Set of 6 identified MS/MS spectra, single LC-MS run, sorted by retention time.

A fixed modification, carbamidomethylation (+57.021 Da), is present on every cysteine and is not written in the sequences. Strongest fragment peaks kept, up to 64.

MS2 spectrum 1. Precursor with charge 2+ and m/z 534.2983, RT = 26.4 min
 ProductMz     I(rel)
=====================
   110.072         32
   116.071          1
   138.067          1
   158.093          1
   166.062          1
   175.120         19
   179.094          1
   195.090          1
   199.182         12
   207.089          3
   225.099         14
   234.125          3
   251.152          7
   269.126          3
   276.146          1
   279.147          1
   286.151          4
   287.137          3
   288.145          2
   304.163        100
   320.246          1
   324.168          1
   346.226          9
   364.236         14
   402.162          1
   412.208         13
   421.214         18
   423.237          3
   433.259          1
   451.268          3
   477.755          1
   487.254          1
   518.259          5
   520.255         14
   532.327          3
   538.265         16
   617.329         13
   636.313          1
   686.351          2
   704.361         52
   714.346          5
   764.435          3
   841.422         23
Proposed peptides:
  IIHSVVDER [secure, 99%]
Assigned peaks: 304.163 = y2, 704.361 = y6, 110.072 = immonium H, 841.422 = y7, 175.120 = y1, 421.214 = y7^2, 364.236 = b3, 225.099 = HS internal, 617.329 = y5, 412.208 = y7-18^2, 199.182 = a2, 346.226 = b3-18, 251.152 = IH internal, 518.259 = y4, 286.151 = y2-18, 207.089 = HS-18 internal, 451.268 = b4, 287.137 = y2-17, 532.327 = b5-18, 764.435 = b7, 423.237 = HSVV internal, 686.351 = y6-18, 158.093 = y1-17, 324.168 = HSV internal, 477.755 = y8^2, 433.259 = b4-18, 402.162 = y3-17

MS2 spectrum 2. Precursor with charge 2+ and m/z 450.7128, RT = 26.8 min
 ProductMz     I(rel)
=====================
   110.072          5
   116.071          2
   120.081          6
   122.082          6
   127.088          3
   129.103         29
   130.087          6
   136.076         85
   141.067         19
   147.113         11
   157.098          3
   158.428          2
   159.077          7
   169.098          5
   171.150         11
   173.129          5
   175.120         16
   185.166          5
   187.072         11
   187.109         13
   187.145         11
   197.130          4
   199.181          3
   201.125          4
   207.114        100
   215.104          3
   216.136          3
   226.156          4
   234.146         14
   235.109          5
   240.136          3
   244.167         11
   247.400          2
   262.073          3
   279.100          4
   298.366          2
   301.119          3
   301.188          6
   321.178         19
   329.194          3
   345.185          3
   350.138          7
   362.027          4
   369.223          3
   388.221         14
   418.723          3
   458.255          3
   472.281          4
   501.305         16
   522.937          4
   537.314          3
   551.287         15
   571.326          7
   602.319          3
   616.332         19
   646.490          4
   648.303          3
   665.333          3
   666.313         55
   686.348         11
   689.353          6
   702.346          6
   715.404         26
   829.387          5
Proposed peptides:
  AYDVMSSK [secure, 99%]
Assigned peaks: 207.114 = a2, 136.076 = immonium Y, 666.313 = y6, 129.103 = y1-18, 321.178 = y3, 551.287 = y5, 234.146 = y2, 187.109 = DV-28 internal, 147.113 = y1, 350.138 = b3, 130.087 = y1-17, 235.109 = b2, 829.387 = y7, 279.100 = YD internal, 216.136 = y2-18, 648.303 = y6-18, 215.104 = DV internal

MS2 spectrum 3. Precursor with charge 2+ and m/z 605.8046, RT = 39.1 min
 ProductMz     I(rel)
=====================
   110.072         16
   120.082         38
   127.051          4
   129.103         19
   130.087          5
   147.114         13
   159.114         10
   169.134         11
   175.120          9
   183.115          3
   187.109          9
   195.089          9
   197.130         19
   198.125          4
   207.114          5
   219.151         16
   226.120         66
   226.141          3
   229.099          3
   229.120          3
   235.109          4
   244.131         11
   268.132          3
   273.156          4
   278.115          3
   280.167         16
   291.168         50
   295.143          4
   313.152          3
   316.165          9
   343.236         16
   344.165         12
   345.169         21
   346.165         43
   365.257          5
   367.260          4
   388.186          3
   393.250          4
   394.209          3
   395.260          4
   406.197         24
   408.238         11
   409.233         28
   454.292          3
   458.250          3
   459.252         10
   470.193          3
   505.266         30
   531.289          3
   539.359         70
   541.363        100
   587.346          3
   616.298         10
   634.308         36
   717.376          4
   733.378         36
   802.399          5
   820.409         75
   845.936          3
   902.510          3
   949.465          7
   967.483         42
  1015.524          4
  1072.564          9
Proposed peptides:
  GSVFSVEVDGSK [secure, 99%]
Assigned peaks: 820.409 = y8, 226.120 = b3-18, 291.168 = y3, 967.483 = y9, 120.082 = immonium F, 733.378 = y7, 634.308 = y6, 505.266 = y5, 406.197 = y4, 129.103 = y1-18, 147.114 = y1, 244.131 = b3, 159.114 = SV-28 internal, 616.298 = y6-18, 187.109 = SV internal, 949.465 = y9-18, 802.399 = y8-18, 207.114 = FS-28 internal, 130.087 = y1-17, 235.109 = FS internal, 127.051 = b2-18, 273.156 = y3-18, 388.186 = y4-18, 229.120 = VE internal

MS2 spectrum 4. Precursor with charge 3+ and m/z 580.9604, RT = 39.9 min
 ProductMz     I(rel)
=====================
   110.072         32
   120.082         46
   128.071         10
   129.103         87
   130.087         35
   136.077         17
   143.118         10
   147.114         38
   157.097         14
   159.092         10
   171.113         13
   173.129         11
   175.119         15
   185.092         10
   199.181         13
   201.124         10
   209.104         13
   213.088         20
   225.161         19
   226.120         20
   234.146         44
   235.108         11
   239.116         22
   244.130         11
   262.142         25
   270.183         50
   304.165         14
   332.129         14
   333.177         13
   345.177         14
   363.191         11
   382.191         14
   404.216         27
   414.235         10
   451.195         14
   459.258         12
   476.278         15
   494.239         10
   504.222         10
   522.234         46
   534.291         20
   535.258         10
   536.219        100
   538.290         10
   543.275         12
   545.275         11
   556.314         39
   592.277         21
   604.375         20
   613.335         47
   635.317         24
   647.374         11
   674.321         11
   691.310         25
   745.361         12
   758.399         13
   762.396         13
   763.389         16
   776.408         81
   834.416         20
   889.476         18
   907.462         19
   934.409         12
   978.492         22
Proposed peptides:
  PDTHAIQAMGDKIESK [secure, 99%]
Assigned peaks: 129.103 = y1-18, 522.234 = b5, 234.146 = y2, 147.114 = y1, 130.087 = y1-17, 110.072 = immonium H, 635.317 = b6, 978.492 = y9, 604.375 = y5, 834.416 = b8, 213.088 = b2, 907.462 = y8, 476.278 = y4, 382.191 = b7^2, 345.177 = y3-18, 451.195 = b4, 758.399 = y7-18, 745.361 = b7-18, 545.275 = y10-17^2, 363.191 = y3, 494.239 = a5, 185.092 = a2, 414.235 = GDKI internal, 504.222 = b5-18

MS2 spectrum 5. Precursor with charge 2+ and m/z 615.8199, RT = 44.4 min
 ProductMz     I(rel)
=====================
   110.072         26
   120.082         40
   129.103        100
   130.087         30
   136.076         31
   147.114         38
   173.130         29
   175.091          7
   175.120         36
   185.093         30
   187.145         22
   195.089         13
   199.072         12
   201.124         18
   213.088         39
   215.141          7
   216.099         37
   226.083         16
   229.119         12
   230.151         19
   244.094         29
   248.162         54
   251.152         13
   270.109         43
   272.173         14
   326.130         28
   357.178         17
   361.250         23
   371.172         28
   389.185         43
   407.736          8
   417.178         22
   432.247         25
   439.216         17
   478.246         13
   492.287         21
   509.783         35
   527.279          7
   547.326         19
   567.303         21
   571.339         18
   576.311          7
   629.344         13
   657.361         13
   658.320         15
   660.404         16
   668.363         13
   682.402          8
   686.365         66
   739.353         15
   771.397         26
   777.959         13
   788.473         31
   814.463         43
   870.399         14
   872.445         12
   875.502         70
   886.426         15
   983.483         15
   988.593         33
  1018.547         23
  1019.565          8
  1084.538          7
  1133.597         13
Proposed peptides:
  PDGFKGHMLTK [secure, 99%]
Assigned peaks: 129.103 = y1-18, 686.365 = y6, 248.162 = y2, 814.463 = y7, 389.185 = a4, 270.109 = b3, 120.082 = immonium F, 213.088 = b2, 147.114 = y1, 509.783 = y9^2, 185.093 = a2, 130.087 = y1-17, 326.130 = GHM internal, 110.072 = immonium H, 361.250 = y3, 1018.547 = y9, 187.145 = LT-28 internal, 417.178 = b4, 567.303 = y10^2, 492.287 = y4, 230.151 = y2-18, 439.216 = GHML internal, 739.353 = b7, 983.483 = b9, 870.399 = b8, 1133.597 = y10, 668.363 = y6-18, 629.344 = y5, 195.089 = GH internal, 407.736 = y7^2, 215.141 = LT internal, 1084.538 = b10

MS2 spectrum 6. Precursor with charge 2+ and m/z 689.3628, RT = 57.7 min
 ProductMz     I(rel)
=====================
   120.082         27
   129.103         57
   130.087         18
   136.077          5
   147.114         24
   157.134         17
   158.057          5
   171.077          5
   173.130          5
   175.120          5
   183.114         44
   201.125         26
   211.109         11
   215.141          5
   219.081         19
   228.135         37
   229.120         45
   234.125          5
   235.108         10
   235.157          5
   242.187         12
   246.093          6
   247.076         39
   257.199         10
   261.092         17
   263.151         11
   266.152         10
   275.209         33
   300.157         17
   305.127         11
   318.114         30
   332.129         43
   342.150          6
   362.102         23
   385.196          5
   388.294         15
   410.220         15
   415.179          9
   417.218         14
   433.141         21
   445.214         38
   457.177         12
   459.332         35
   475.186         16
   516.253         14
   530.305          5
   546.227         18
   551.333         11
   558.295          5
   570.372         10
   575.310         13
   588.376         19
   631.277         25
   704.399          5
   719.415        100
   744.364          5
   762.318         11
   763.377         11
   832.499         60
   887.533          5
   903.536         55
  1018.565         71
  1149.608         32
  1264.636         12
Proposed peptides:
  LN(deam)MDAIMEAIKK [secure, 99%]
Assigned peaks: 719.415 = y6, 1018.565 = y9, 832.499 = y7, 129.103 = y1-18, 903.536 = y8, 229.120 = b2, 332.129 = MEA internal, 247.076 = N(deam)M internal, 445.214 = AIME internal, 459.332 = y4, 275.209 = y2, 1149.608 = y10, 318.114 = MDA internal, 201.125 = a2, 147.114 = y1, 362.102 = N(deam)MD internal, 433.141 = N(deam)MDA internal, 588.376 = y5, 219.081 = N(deam)M-28 internal, 546.227 = b5, 130.087 = y1-17, 300.157 = DAI internal, 261.092 = ME internal, 475.186 = b4, 388.294 = y3, 575.310 = y10^2, 1264.636 = y11, 457.177 = b4-18, 242.187 = IK internal, 211.109 = b2-18, 257.199 = y2-18, 342.150 = b3-18

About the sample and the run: This one is from Homo sapiens. Frag. method: HCD.